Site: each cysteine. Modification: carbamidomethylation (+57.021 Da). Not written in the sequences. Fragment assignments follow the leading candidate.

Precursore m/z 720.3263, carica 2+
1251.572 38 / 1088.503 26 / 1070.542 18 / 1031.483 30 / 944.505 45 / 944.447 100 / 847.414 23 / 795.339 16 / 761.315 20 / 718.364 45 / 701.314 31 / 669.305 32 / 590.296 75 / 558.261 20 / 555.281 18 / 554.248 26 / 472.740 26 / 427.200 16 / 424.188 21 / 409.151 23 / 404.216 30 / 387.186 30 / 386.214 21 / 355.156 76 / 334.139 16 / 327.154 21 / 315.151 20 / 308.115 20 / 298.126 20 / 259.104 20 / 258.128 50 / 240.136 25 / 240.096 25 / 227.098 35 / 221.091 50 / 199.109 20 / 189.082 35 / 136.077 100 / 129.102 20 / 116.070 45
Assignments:
y1-H2O 129.102
imm(Y) 136.077
b3-H2O 334.139
y3-NH3 387.186
y3 404.216
y4 590.296
int PEQWQ 669.305
y5 718.364
y7 944.447
y8 1031.483
y9 1088.503
y10 1251.572
Call: STYGSPEQWQEK (secure)
Modifications: none; Monoisotopic mass: 1438.6365 Da; Share of listed intensity explained: 41%; Bond coverage: 7 of 11; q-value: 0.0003

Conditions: Taxonomy: Klebsiella pneumoniae. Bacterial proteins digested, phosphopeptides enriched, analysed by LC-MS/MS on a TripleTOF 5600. Experimental condition: extract: phosphopeptide enrichment. Digestion enzyme: trypsin. Spectrometer: TripleTOF 5600.